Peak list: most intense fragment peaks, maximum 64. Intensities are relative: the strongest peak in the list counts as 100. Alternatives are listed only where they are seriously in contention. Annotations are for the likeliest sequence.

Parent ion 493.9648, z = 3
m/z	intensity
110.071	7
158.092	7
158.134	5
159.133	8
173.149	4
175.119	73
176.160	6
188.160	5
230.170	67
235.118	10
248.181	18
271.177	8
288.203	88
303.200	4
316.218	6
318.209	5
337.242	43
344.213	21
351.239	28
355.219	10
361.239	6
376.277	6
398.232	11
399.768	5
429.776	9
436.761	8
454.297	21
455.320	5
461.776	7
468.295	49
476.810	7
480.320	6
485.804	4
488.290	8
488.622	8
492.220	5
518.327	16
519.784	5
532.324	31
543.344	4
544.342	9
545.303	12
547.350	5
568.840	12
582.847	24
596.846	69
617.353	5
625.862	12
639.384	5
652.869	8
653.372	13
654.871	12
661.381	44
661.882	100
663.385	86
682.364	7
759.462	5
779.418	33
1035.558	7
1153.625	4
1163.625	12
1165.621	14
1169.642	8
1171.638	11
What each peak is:
110.071 imm. H
158.092 y1-NH3
175.119 y1
230.170 cleaved tag
271.177 y2-NH3
288.203 y2
316.218 a1
344.213 b1
351.239 b2²⁺
399.768 b3²⁺
468.295 b4²⁺
488.290 prec-NH3³⁺
488.622 prec-NH3³⁺ M+1
492.220 internal-PHQE
532.324 b5²⁺
545.303 y4
568.840 y7²⁺
596.846 b6²⁺
682.364 y5
779.418 y6
Possible peptides:
#1 [TMT6plex]-NK[TMT6plex]PHQEIR: confident, 99%
PTMs: a TMT 6/10/11-plex tag on the N-terminus and a TMT 6/10/11-plex tag on K2
Formula: C59[13C]8H112N18[15N]2O17
Precursor error: +0.2 ppm
Cleavages seen: 7 of 7
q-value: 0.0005
Neutral mass: 1478.873 Da
Peptide ends: one end was not made by the enzyme

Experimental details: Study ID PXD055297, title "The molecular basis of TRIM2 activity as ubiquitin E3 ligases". Species in the dataset: Homo sapiens and Mus musculus. The sample: method: TMT isobaric labelling, high pH reversed-phase fractionation, nanoLC-MS/MS DDA; fraction: fraction 11. The digestion used trypsin. The method of fragmentation was HCD.